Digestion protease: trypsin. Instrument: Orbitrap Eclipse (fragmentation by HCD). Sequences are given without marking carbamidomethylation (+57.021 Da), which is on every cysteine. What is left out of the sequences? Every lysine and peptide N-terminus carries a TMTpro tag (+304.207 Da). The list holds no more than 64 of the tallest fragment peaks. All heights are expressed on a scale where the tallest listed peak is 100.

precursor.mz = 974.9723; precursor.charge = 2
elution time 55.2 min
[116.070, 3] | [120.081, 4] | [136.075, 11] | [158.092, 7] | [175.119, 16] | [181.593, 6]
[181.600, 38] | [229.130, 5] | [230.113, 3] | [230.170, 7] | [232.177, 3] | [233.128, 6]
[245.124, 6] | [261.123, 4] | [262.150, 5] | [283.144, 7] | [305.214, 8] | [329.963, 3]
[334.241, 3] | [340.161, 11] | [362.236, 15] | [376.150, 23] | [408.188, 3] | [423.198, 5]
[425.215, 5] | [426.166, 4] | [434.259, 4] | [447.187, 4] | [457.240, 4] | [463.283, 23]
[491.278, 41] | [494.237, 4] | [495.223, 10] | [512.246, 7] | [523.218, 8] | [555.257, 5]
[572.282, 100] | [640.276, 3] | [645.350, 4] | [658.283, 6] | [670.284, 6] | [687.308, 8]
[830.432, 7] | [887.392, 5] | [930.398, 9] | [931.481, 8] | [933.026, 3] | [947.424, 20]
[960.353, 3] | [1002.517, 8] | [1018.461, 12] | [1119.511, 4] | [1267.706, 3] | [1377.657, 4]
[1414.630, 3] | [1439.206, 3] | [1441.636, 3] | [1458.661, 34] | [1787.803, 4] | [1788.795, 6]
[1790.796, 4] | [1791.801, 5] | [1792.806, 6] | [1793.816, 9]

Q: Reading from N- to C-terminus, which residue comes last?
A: Arginine [R].

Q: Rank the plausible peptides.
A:
- GEPGGQTAPYDFYSR: very high

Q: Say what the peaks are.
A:
572.282  y4
491.278  b2
1458.661  y13
463.283  a2
376.150  int PYD
947.424  y7
175.119  y1
362.236  b1
1018.461  y8
136.075  imm(Y)
340.161  int PGGQ
930.398  y7-NH3
523.218  int PYDF
931.481  b7
1002.517  b8
305.214  intact tag
687.308  y5
830.432  b6
158.092  y1-NH3
512.246  int PGGQTA
670.284  y5-NH3
245.124  y2-NH3
233.128  int PY-CO
555.257  y4-NH3
262.150  y2
425.215  y3
1119.511  y9
120.081  imm(F)
1377.657  b11
261.123  int PY
645.350  b4
447.187  int APYD
426.166  int YDF
1441.636  y13-NH3
408.188  y3-NH3
230.113  int QT
334.241  a1

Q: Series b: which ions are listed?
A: b1, b2, b4, b6, b7, b8 and b11.

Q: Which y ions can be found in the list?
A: y1, y2, y3, y4, y5, y7, y8, y9 and y13.

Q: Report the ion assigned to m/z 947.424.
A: For m/z 947.424, the assignment is y7: the last 7 residues (PYDFYSR), charge 1+.